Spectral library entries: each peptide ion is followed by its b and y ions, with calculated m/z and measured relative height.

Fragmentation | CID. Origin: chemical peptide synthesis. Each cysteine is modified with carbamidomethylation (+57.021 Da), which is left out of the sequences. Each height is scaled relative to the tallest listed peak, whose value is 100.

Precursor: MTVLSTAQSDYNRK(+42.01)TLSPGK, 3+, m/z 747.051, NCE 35
233.095 | 3 [b2]
301.187 | 2 [y3]
301.679 | 1 [y6 2+]
332.164 | 5 [b3]
388.219 | 3 [y4]
445.248 | 7 [b4]
464.782 | 2 [y8 2+]
501.303 | 2 [y5]
532.280 | 3 [b5]
602.351 | 1 [y6]
603.336 | 3 [y10 2+]
633.328 | 2 [b6]
660.849 | 5 [y11 2+]
704.365 | 11 [b7]
768.394 | 12 [y13 2+]
772.456 | 1 [y7]
803.913 | 19 [y14 2+]
832.423 | 2 [b8]
854.437 | 30 [y15 2+]
897.953 | 100 [y16 2+]
919.455 | 1 [b9]
926.467 | 2 [b16 2+]
954.495 | 48 [y17 2+]
969.983 | 2 [b17 2+]
1004.029 | 76 [y18 2+]
1034.482 | 1 [b10]
1047.020 | 3 [b19 2+]
1054.553 | 23 [y19 2+]

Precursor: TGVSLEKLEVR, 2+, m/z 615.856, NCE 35
175.119 | 3 [y1]
258.145 | 6 [b3]
274.187 | 92 [y2]
322.708 | 1 [y5 2+]
345.177 | 5 [b4]
387.229 | 3 [y6 2+]
403.230 | 23 [y3]
443.771 | 7 [y7 2+]
458.261 | 6 [b5]
487.287 | 100 [y8 2+]
516.314 | 52 [y4]
528.800 | 2 [b10 2+]
536.822 | 31 [y9 2+]
565.332 | 20 [y10 2+]
587.304 | 11 [b6]
644.409 | 71 [y5]
715.398 | 8 [b7]
773.452 | 84 [y6]
828.483 | 17 [b8]
886.536 | 36 [y7]
957.525 | 83 [b9]
973.568 | 64 [y8]
1056.594 | 10 [b10]
1072.636 | 3 [y9]

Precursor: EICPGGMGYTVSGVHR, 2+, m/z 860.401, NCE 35
312.178 | 7 [y2]
403.165 | 7 [b3]
468.268 | 6 [y4]
555.300 | 26 [y5]
557.239 | 1 [b5]
582.285 | 1 [y11 2+]
610.796 | 4 [y12 2+]
614.260 | 2 [b6]
654.368 | 12 [y6]
659.322 | 80 [y13 2+]
739.337 | 85 [y14 2+]
745.301 | 12 [b7]
755.416 | 23 [y7]
795.879 | 9 [y15 2+]
802.322 | 5 [b8]
918.479 | 10 [y8]
965.386 | 7 [b9]
975.501 | 43 [y9]
1066.433 | 2 [b10]
1106.541 | 12 [y10]
1163.563 | 10 [y11]
1165.502 | 7 [b11]
1220.584 | 7 [y12]
1252.534 | 3 [b12]
1317.637 | 100 [y13]
1408.624 | 5 [b14]
1477.667 | 2 [y14]
1545.682 | 7 [b15]

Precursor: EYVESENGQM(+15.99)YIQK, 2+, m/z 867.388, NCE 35
275.171 | 25 [y2]
293.113 | 8 [b2]
388.255 | 29 [y3]
392.182 | 12 [b3]
499.242 | 1 [y8 2+]
521.224 | 19 [b4]
551.319 | 70 [y4]
607.280 | 9 [y10 2+]
608.256 | 12 [b5]
671.801 | 18 [y11 2+]
698.354 | 52 [y5]
721.335 | 68 [y12 2+]
737.299 | 21 [b6]
826.413 | 47 [y6]
851.342 | 23 [b7]
883.434 | 73 [y7]
908.363 | 6 [b8]
997.477 | 97 [y8]
1036.422 | 13 [b9]
1126.520 | 40 [y9]
1183.457 | 27 [b10]
1213.552 | 100 [y10]
1342.594 | 58 [y11]
1346.521 | 22 [b11]
1441.663 | 31 [y12]
1459.605 | 57 [b12]
1587.663 | 40 [b13]

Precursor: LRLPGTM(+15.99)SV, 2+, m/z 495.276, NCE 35
205.118 | 29 [y2]
270.192 | 27 [b2]
352.154 | 11 [y3]
383.277 | 90 [b3]
393.221 | 24 [b7 2+]
436.737 | 100 [b8 2+]
438.734 | 2 [y8 2+]
453.201 | 4 [y4]
480.329 | 5 [b4]
510.223 | 3 [y5]
537.351 | 7 [b5]
607.276 | 87 [y6]
638.398 | 19 [b6]
720.360 | 31 [y7]
785.434 | 62 [b7]
872.466 | 12 [b8]

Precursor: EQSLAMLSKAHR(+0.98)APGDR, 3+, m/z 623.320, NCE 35
175.119 | 1 [y1]
222.614 | 3 [y4 2+]
258.108 | 9 [b2]
336.675 | 3 [y6 2+]
345.140 | 3 [b3]
347.167 | 2 [y3]
405.204 | 9 [y7 2+]
440.723 | 7 [y8 2+]
444.220 | 27 [y4]
458.225 | 3 [b4]
504.770 | 9 [y9 2+]
515.257 | 46 [y5]
529.262 | 5 [b5]
530.279 | 6 [b10 2+]
548.286 | 34 [y10 2+]
598.808 | 8 [b11 2+]
604.828 | 43 [y11 2+]
660.302 | 2 [b6]
670.349 | 62 [y12 2+]
672.342 | 15 [y6]
677.351 | 8 [b12 2+]
705.867 | 95 [y13 2+]
712.869 | 6 [b13 2+]
761.396 | 3 [b14 2+]
762.409 | 22 [y14 2+]
773.386 | 5 [b7]
789.906 | 5 [b15 2+]
805.925 | 100 [y15 2+]
809.401 | 3 [y7]
847.420 | 16 [b16 2+]
860.418 | 11 [b8]
869.954 | 3 [y16 2+]
880.438 | 3 [y8]
988.513 | 2 [b9]
1059.550 | 2 [b10]

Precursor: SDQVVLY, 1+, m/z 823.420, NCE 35
331.125 | 3 [b3]
430.193 | 11 [b4]
493.302 | 2 [y4]
529.262 | 42 [b5]
621.361 | 1 [y5]
642.346 | 100 [b6]

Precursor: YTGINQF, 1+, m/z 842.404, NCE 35
265.118 | 2 [b2]
294.145 | 6 [y2]
322.140 | 3 [b3]
408.188 | 50 [y3]
435.224 | 9 [b4]
521.272 | 11 [y4]
549.267 | 43 [b5]
578.293 | 30 [y5]
677.325 | 100 [b6]
679.341 | 8 [y6]